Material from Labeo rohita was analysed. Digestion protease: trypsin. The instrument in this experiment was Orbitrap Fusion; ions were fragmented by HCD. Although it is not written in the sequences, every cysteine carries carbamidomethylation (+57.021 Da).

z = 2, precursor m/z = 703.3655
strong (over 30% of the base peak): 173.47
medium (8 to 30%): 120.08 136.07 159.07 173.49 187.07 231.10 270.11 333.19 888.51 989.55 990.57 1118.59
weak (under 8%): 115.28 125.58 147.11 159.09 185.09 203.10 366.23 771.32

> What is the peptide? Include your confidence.
1) DATETTLELVWK	99%

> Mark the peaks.
147.11: y1, 333.19: y2, 888.51: y7, 989.55: y8, 1118.59: y9, 187.07: b2, 270.11: b3-H2O, 159.07: a2, 159.09: W immonium

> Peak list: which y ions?
y1, y2, y7, y8 and y9.

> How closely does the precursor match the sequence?
Taking 703.3641 as the calculated m/z, the error equals +2.0 ppm.

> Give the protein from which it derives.
Tenascin (H4Q32_003375, A0ABQ8MQB5), residues 938 to 949; the same sequence is also encoded elsewhere (other genes: 2).